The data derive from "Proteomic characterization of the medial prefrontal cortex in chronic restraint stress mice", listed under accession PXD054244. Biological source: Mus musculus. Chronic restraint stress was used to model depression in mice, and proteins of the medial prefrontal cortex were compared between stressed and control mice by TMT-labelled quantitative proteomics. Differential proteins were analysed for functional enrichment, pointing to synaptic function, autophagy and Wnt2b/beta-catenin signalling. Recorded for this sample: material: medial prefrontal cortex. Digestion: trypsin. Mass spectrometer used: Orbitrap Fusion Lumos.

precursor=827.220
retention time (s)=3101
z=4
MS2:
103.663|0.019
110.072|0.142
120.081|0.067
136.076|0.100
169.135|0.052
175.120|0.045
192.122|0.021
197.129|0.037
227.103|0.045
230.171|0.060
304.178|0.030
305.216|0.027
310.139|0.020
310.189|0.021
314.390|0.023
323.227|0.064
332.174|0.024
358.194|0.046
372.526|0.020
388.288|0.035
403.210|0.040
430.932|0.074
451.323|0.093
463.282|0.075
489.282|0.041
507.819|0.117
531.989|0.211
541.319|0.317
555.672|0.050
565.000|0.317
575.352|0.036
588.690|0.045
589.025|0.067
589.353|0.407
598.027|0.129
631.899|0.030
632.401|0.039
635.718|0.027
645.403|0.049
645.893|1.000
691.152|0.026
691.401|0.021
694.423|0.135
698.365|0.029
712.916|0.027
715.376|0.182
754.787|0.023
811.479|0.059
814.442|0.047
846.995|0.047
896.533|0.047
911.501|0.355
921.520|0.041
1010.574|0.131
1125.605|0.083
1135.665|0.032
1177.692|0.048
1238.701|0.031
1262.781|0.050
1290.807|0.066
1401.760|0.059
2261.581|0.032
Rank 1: [+304.2071]-RLTLPEYLPPHAVIYIDVPVPEVQSR
How sure: 99%
Calculated monoisotopic mass: 3304.8508 Da; Explained intensity: 76%; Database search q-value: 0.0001; From protein: NADH dehydrogenase [ubiquinone] 1 alpha subcomplex subunit 10, mitochondrial (Ndufa10, Q99LC3); Protein's organism: Mus musculus; Measured neutral mass: 3304.851 Da
Interpreted peaks: 645.893 is b8^2, 589.353 is b7^2, 911.501 is y8, 541.319 is b11^3, 565.000 is b12^3, 715.376 is y6, 110.072 is H immonium, 694.423 is b9^2, 1010.574 is y9, 598.027 is b13^3, 507.819 is b6^2, 136.076 is Y immonium, 1125.605 is y10, 1290.807 is b8, 1401.760 is y12, 811.479 is b11^2, 169.135 is internal VP-28, 1262.781 is a8, 1177.692 is b7, 846.995 is b12^2, 814.442 is y7, 896.533 is b13^2, 358.194 is y6^2, 175.120 is y1, 227.103 is internal PE, 489.282 is y4, 403.210 is internal PPHA, 197.129 is internal VP, 1238.701 is y11, 698.365 is y6-17, 305.216 is tag ion, 635.718 is b14^3, 332.174 is internal PPH